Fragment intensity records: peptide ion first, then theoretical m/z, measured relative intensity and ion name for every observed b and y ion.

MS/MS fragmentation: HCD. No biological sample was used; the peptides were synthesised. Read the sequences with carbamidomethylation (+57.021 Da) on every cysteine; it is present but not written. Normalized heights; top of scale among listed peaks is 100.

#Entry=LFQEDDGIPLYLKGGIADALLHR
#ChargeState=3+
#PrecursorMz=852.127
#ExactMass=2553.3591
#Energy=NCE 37
# m/z,rel. int.,Annotation
175.119,31,y1
261.160,17,b2
312.178,11,y2
389.218,6,b3
425.262,8,y3
538.346,6,y4
575.838,17,y11^2
609.383,51,y5
632.380,6,y12^2
713.912,11,y13^2
724.410,11,y6
795.447,21,y7
818.980,33,y15^2
908.531,9,y8
965.553,16,y9
1022.574,100,y10
1083.581,5,y20^2
1128.557,4,b10
1150.669,43,y11
1263.753,21,y12
1426.817,15,y13
1636.953,19,y15
END

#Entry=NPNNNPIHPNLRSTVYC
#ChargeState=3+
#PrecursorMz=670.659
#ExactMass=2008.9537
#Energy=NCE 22
# m/z,rel. int.,Annotation
179.048,84,y1
212.103,30,b2
326.146,9,b3
342.112,46,y2
440.189,12,b4
441.180,4,y3
451.217,28,b8^2
554.232,14,b5
555.274,44,y9^2
623.803,28,y10^2
680.346,7,y11^2
728.872,100,y12^2
764.369,6,b7
785.893,59,y13^2
834.932,30,b15^2
842.915,66,y14^2
899.936,93,y15^2
901.427,16,b8
916.464,34,b16^2
948.463,8,y16^2
1109.541,29,y9
1246.600,4,y10
END

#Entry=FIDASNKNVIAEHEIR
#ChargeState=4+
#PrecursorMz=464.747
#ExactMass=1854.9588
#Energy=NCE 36
# m/z,rel. int.,Annotation
175.119,23,y1
261.160,8,b2
277.656,27,y4^2
288.203,42,y2
342.177,5,y5^2
376.187,4,b3
377.696,14,y6^2
403.563,1,y10^3
417.246,29,y3
434.238,9,y7^2
441.577,1,y11^3
470.588,4,y12^3
483.772,2,y8^2
494.267,3,y13^3
532.609,3,y14^3
540.793,2,y9^2
554.305,52,y4
570.304,1,y15^3
604.841,5,y10^2
661.862,2,y11^2
683.347,34,y5
705.378,3,y12^2
754.384,100,y6
798.410,3,y14^2
867.468,45,y7
966.537,18,y8
1080.580,17,y9
1208.675,2,y10
END

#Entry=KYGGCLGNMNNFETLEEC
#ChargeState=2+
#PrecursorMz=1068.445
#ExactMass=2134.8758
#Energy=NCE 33
# m/z,rel. int.,Annotation
179.048,100,y1
292.166,3,b2
308.091,25,y2
349.187,2,b3
406.208,2,b4
437.134,7,y3
548.239,3,b10^2
550.218,5,y4
566.239,8,b5
605.261,9,b11^2
678.795,9,b12^2
679.323,19,b6
736.345,6,b7
743.316,2,b13^2
793.840,3,b14^2
850.382,9,b15^2
850.388,9,b8
981.428,9,b9
1095.471,8,b10
1209.514,7,b11
1356.582,4,b12
1485.625,2,b13
END